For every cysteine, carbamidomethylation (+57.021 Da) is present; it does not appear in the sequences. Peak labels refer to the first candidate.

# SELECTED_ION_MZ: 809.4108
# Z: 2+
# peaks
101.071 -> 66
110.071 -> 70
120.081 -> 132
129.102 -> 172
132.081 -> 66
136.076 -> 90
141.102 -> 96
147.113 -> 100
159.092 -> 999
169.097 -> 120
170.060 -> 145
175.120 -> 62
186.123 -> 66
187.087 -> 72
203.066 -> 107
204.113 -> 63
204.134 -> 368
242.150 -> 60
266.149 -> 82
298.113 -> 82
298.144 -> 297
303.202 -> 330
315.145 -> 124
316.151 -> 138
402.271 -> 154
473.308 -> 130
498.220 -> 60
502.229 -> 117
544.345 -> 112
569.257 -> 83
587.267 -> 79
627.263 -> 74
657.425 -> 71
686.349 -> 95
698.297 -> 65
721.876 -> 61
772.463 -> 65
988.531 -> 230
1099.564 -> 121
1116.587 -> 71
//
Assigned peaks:
y1 +K	147.11
y2 +G	204.13
y3 +V	303.20
y4 +V	402.27
y5 +A	473.31
y6 +A	544.35
y7 +L	657.43
y8 +D	772.46
y10 +SE	988.53
y11 +Q	1116.59
b2 +DS	203.07
b3 +L	316.15
b4 +W	502.23
y1-H2O	129.10
y2-H2O	186.12
y11-NH3	1099.56
internal AAV	242.15
internal WQ	315.15
Imm-Q	101.07
Imm-W	159.09
Likeliest peptide: DSLWQSEDLAAVVGK
Chance of being right: 99%
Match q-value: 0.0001
Measured neutral mass: 1616.807 Da

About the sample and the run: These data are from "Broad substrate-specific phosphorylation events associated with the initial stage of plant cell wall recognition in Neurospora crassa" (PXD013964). Source organism: Neurospora crassa. The sample: strain: FGSC 2489; genotype: wild type; medium: Vogel's salts, pre-grown on 2% sucrose; treatment: glucomannodextrins; dose: 2 mM; time: 2 minute. The digesting enzyme was trypsin. The instrument used was Q Exactive.